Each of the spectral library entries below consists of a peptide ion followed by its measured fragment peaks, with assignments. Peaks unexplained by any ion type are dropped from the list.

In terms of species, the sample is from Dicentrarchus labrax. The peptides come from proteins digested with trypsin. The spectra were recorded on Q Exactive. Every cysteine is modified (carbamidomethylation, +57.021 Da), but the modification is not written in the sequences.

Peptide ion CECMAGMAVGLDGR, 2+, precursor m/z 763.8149
133.04(370) <a_1>
175.12(148) <y_1>
232.14(700) <y_2>
262.09(343) <a_2>
290.08(463) <b_2>
347.17(130) <y_3>
363.12(116) <CMA internal>
450.11(761) <b_3>
517.27(478) <y_5>
616.34(256) <y_6>
687.38(489) <y_7>
818.42(201) <y_8>
875.44(999) <y_9>
946.48(926) <y_10>
1077.52(348) <y_11>
1237.55(293) <y_12>
Confidence: 99%

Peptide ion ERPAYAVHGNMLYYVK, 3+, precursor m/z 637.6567
136.08(999) <imm Y>
141.10(266) <PA-CO internal>
147.11(618) <y_1>
169.10(362) <PA internal>
286.15(316) <b_2>
409.24(263) <y_3>
548.27(271) <b_10^2>
613.79(417) <b_11^2>
688.34(503) <b_6>
751.86(179) <b_13^2>
752.36(236) <b_13^2 M+1>
759.41(672) <a_7>
787.40(786) <b_7>
987.49(282) <y_8>
988.50(283) <y_8 M+1>
Confidence: 99%

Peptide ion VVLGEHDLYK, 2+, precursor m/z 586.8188
84.08(352) <imm K-NH3>
86.10(452) <imm L/I>
102.06(154) <imm E>
110.07(173) <imm H>
129.10(373) <y_1-H2O>
130.09(122) <y_1-NH3>
136.08(135) <imm Y>
147.11(250) <y_1>
171.15(999) <a_2>
185.16(171) <VL-CO internal>
199.14(579) <b_2>
213.16(79) <VL internal>
310.18(106) <y_2>
431.21(117) <y_7^2>
439.16(69) <GEHD internal>
487.75(193) <y_8^2>
538.29(82) <y_4>
675.34(197) <y_5>
861.41(322) <y_7>
974.50(294) <y_8>
Confidence: 99%

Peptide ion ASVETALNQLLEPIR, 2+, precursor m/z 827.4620
159.08(66) <b_2>
159.11(67) <SV-CO internal>
175.12(317) <y_1>
185.13(56) <AL internal>
187.11(122) <SV internal>
201.12(70) <VE-CO internal>
229.12(156) <VE internal>
240.13(330) <b_3-H2O>
258.14(70) <b_3>
316.15(55) <SVE internal>
356.19(57) <LNQ internal>
368.23(114) <y_3-NH3>
385.26(999) <y_3>
387.19(56) <b_4>
470.22(132) <b_5-H2O>
496.29(80) <y_4-H2O>
514.30(577) <y_4>
541.26(149) <b_6-H2O>
627.38(398) <y_5>
740.47(245) <y_6>
868.52(303) <y_7>
965.54(97) <y_8-NH3>
982.57(805) <y_8>
1095.65(683) <y_9>
1166.69(454) <y_10>
1267.74(484) <y_11>
1379.76(61) <y_12-NH3>
1396.78(200) <y_12>
Confidence: 99%